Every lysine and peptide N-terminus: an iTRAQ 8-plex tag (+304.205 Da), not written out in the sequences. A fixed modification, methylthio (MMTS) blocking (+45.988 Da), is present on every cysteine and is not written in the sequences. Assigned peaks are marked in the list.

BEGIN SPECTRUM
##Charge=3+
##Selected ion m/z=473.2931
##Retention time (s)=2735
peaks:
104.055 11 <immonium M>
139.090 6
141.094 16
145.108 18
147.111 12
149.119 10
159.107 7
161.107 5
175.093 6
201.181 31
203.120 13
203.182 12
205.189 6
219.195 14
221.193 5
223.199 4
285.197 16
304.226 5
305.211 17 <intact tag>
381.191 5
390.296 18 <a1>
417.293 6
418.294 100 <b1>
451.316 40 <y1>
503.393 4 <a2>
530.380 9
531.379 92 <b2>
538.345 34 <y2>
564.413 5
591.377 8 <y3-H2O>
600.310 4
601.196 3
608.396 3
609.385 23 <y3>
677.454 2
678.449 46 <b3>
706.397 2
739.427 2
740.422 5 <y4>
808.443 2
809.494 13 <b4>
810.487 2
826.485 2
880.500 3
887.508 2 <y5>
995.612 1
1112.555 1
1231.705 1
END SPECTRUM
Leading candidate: IIFMASK (0.99)
Mods: only the fixed ones | Calculated monoisotopic mass: 1416.8624 Da | Precursor error: -3.5 ppm | Explained intensity: 63% | Backbone bonds with an ion: 6 of 6 | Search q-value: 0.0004 | From protein: FACT complex subunit SPT16 (SUPT16H, Q9Y5B9) | Precursor neutral mass: 1416.857 Da

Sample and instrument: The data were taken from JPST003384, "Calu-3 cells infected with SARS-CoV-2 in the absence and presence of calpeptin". The sample is from Homo sapiens. The sample: strain: Calu-3; material: cells. Protein cleavage by trypsin. Spectrometer: TripleTOF 5600.